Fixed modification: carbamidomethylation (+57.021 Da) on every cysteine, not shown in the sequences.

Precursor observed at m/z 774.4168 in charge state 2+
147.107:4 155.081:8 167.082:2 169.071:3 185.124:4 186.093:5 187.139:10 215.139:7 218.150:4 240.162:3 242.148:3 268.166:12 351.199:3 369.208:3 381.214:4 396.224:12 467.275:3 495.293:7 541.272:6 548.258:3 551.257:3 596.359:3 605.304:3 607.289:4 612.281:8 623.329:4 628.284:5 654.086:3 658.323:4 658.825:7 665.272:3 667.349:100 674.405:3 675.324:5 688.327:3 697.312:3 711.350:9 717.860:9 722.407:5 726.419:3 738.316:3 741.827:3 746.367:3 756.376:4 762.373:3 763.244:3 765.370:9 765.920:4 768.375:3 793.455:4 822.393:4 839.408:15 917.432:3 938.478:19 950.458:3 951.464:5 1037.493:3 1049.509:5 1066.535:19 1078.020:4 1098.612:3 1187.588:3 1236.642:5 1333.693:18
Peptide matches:
* LTPGLQVQVACYAK - very high
PTMs: only the fixed ones | Formula: C69H114N18O20S | Theoretical neutral mass: 1546.8177 Da | Precursor mass error: +0.8 ppm | Intensity explained: 59% | Source protein: Uncharacterized protein (TGME49_209500, S8GKG9) | Position in protein: 999-1012 | Species: Toxoplasma gondii | Measured neutral mass: 1546.819 Da | Order not fixed by the main ion series: L1-T2, G4-L5, A10-C11, A13-K14
Peak assignments: 667.349 = y12++, 1066.535 = y9, 938.478 = y8, 1333.693 = y12, 839.408 = y7, 268.166 = internal PGL, 396.224 = internal PGLQ, 711.350 = y6, 155.081 = internal PG, 612.281 = y5, 495.293 = internal PGLQV, 215.139 = b2, 1236.642 = y11, 1049.509 = y9-NH3, 381.214 = y3, 218.150 = y2, 242.148 = internal LQ, 351.199 = b4-H2O

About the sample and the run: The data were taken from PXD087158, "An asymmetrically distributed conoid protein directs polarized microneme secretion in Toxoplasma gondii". The sample was sourced from Toxoplasma gondii ME49. Proximity-labelling proteomics in Toxoplasma gondii to map protein neighbourhoods of the inner conoid. CF5-TurboID samples were compared with cytosolic TurboID controls, and N- and C-terminal ICAT TurboID fusions were compared with matching controls, with two to three biological replicates each. Experimental condition: extract: streptavidin enrichment of biotinylated proteins, in-gel tryptic digest. Digest: trypsin.